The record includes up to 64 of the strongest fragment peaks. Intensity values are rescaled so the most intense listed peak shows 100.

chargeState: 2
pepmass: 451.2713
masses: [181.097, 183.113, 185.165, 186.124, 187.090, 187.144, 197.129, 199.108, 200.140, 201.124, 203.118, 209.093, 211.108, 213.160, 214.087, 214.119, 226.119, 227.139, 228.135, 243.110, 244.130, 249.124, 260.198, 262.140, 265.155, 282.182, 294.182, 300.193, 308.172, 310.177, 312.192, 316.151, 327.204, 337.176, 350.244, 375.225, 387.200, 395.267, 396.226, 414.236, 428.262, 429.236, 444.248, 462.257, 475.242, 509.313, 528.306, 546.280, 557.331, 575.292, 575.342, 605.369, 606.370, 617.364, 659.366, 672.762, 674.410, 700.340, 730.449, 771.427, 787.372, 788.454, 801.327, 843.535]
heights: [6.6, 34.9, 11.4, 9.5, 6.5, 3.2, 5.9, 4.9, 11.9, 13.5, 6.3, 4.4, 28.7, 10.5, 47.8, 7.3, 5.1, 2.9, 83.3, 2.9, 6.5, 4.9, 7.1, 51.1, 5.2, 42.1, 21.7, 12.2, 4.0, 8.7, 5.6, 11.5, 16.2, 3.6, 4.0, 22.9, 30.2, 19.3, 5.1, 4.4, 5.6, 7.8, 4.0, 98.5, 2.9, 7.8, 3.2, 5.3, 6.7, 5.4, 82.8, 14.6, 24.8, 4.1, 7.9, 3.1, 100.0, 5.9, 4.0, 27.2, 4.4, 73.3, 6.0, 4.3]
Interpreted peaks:
183.11,internal-LS-H2O
185.17,internal-VL-CO
186.12,internal-NV-CO
200.14,a_2
201.12,internal-LS
211.11,b_2-NH3
213.16,internal-VL
214.12,internal-NV
228.14,b_2
244.13,y_2-H2O
262.14,y_2
282.18,internal-VLS-H2O
300.19,internal-VLS
310.18,b_3-NH3
316.15,internal-SLD
327.20,b_3
375.23,y_3
414.24,internal-NVLS
429.24,internal-LSLD
444.25,y_4-H2O
462.26,y_4
509.31,b_5-H2O
557.33,y_5-H2O
575.34,y_5
674.41,y_6
771.43,y_7-NH3
788.45,y_7
Plausible peptides: {"LNVLSLDK": "high, 99%"}
Molecular formula: C40H72N10O13; Calculated mass: 900.5280 Da; Precursor mass error: +0.0 ppm; Intensity explained: 72%; Order taken from the database: D7-K8

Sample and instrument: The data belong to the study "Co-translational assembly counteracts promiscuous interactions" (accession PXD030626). The sample material stems from Saccharomyces cerevisiae. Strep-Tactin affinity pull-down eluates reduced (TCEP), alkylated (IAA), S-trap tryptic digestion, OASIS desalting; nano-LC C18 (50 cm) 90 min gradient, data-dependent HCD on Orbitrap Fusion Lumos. The sample: material: affinity pull-down eluate. Proteolysis: trypsin. Acquisition was done on Orbitrap Fusion Lumos. Processing: isotope clusters collapsed and converted to charge 1; other peaks left as measured.